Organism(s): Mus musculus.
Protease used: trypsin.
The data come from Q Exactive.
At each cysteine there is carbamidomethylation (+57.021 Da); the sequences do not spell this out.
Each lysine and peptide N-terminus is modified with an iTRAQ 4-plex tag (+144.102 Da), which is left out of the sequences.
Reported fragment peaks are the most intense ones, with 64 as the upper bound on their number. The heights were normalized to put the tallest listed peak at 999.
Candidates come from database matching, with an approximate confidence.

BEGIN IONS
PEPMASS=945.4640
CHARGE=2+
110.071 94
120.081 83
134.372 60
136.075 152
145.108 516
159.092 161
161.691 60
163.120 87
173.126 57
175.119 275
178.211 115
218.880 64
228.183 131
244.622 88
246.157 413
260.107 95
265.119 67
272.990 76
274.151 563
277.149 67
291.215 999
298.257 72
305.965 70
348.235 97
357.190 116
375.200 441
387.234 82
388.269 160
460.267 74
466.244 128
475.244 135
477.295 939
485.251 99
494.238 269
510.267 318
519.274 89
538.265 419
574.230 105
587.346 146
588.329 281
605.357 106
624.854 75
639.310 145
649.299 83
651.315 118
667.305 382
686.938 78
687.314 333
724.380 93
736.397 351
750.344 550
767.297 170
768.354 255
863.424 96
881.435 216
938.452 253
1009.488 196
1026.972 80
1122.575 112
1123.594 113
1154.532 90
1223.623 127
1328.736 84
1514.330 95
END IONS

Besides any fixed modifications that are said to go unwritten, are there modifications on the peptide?
No, none to report.

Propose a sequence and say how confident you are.
ETYETLASDMQWK
Probability correct: 99%
Not ruled out: nothing close

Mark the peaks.
| m/z | ion |
|---|---|
| 136.075 | immonium Y |
| 145.108 | intact tag |
| 159.092 | immonium W |
| 246.157 | a1 |
| 260.107 | internal MQ |
| 265.119 | internal TY |
| 274.151 | b1 |
| 291.215 | y1 |
| 357.190 | b2-H2O |
| 375.200 | b2 |
| 460.267 | y2-NH3 |
| 477.295 | y2 |
| 510.267 | a3 |
| 538.265 | b3 |
| 587.346 | y3-H2O |
| 588.329 | y3-NH3 |
| 605.357 | y3 |
| 639.310 | a4 |
| 649.299 | b4-H2O |
| 667.305 | b4 |
| 736.397 | y4 |
| 750.344 | b5-H2O |
| 768.354 | b5 |
| 863.424 | b6-H2O |
| 881.435 | b6 |
| 938.452 | y6 |
| 1009.488 | y7 |
| 1122.575 | y8 |
| 1154.532 | b9 |
| 1223.623 | y9 |

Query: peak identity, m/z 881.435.
m/z 881.435 is identified as b6, representing the first 6 residues (ETYETL), charge 1+.

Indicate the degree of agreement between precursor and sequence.
Calculated m/z 945.4633 implies an error of +0.7 ppm.